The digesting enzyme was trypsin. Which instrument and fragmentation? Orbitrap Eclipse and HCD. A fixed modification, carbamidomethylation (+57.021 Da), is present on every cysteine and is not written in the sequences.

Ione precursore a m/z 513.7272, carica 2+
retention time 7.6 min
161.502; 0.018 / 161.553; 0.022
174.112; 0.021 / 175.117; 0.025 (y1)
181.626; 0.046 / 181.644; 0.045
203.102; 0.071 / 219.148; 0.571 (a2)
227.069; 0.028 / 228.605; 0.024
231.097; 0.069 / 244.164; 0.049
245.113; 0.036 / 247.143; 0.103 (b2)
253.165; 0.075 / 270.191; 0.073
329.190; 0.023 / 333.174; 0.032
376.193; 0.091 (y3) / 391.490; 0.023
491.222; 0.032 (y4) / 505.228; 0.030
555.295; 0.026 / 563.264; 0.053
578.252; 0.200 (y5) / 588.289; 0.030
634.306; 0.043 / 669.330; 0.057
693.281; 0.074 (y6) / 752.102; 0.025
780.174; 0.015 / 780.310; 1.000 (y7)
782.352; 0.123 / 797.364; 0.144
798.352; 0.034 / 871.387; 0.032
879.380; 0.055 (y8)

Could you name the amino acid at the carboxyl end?
R = arginine.

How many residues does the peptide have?
The peptide is 9 residues long.

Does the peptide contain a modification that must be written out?
The answer is no.

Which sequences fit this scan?
FVSDSDSNR
ID confidence: 0.99